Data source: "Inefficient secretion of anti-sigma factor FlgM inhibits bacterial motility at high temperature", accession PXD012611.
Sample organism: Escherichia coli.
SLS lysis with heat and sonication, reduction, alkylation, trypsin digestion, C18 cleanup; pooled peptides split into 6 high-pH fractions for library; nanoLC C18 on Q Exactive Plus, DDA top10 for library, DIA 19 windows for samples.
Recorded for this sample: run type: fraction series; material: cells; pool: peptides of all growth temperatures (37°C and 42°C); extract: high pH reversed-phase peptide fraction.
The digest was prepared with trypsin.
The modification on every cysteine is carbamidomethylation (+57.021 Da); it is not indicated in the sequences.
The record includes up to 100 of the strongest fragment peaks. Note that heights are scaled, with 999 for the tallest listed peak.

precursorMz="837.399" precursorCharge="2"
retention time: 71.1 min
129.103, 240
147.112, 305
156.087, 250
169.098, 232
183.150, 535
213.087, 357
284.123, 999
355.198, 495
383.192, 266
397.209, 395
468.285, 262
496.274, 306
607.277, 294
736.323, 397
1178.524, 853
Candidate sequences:
#1 LPDAVEEAIEAEMEK - highly likely, 90%
Mods: none | Elemental formula: C71H116N16O28S | Intensity explained: 84% | Bond coverage: 5 of 14 | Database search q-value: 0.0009 | Organism: Escherichia coli | Order taken from the database: L1-A4, E6-I9, A11-E14
Annotated peaks:
129.103 → y1-H2O
147.112 → y1
183.150 → a2
213.087 → internal PD
284.123 → internal PDA
383.192 → internal PDAV
397.209 → b4
468.285 → a5
496.274 → b5
607.277 → y5
736.323 → y6
1178.524 → y10